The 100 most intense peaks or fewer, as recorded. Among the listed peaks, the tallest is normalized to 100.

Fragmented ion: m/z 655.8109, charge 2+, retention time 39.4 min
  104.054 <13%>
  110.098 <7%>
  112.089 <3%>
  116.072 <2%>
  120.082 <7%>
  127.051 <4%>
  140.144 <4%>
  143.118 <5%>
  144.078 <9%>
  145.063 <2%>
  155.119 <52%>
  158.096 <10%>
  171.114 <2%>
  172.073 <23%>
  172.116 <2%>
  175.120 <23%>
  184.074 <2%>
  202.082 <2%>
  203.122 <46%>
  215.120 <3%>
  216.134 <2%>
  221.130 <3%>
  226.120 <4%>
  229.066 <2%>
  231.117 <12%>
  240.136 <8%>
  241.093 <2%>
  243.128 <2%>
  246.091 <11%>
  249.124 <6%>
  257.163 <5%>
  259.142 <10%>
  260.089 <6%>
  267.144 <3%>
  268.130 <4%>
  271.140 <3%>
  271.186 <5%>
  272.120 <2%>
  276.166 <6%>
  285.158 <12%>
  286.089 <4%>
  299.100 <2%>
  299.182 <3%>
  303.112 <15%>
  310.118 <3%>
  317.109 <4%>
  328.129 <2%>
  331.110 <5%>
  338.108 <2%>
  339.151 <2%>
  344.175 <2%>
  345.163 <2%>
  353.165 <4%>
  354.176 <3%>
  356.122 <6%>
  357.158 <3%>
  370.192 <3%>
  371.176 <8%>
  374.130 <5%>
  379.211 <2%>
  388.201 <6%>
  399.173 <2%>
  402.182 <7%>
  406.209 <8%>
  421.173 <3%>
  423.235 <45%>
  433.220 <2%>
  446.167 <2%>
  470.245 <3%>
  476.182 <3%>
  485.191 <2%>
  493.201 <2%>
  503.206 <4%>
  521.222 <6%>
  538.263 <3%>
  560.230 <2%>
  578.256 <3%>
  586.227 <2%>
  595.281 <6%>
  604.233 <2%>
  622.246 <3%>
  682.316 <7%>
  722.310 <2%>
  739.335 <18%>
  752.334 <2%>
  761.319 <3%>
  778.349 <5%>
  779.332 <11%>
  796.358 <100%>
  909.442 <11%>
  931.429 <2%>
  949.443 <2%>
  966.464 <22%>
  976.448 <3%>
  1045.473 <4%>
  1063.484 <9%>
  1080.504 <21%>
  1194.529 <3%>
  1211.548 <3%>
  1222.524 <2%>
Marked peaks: y1 +R 175.120, y2 +T 276.166, y3 +F 423.235, y4 +D 538.263, y5 +G 595.281, y6 +S 682.316, y7 +G 739.335, y8 +G 796.358, y9 +I 909.442, y10 +G 966.464, y11 +N 1080.504, y12 +M 1211.548, b2 +VM 231.117, b3 +N 345.163, b4 +G 402.182, y2-NH3 259.142, y3-NH3 406.209, y5-NH3 578.256, y7-NH3 722.310, y8-H2O 778.349, y8-NH3 779.332, y10-NH3 949.443, y11-NH3 1063.484, y12-NH3 1194.529, b3-NH3 328.129, a2 203.122, int(GI-CO) 143.118, int(NG-CO) 144.078, int(GI) 171.114, int(NG) 172.073, int(GGS-H2O) 184.074, int(GGS) 202.082, int(FT-CO) 221.130, int(MN) 246.091, int(FT) 249.124, int(SGD) 260.089, int(NGI) 285.158, int(MNG) 303.112, int(GSGD) 317.109, int(GDFT) 421.173, Imm-M 104.054, Imm-F 120.082
Best candidate: VMNGIGGSGDFTR, probability 99%
Monoisotopic mass: 1309.6085 Da | Intensity explained: 68% | Backbone bonds with an ion: 12 of 12 | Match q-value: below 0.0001 | Residues whose order the peaks leave open: none

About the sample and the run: The sample derives from Corynebacterium glutamicum ATCC 13032. Conditions of this sample: strain: ATCC 13032; genotype: wild type; material: cells; medium: glucose minimal medium; time: late exponential phase; treatment: regular iron; dose: 36 µM iron. The protease used was trypsin. Analysis was carried out on TripleTOF 6600.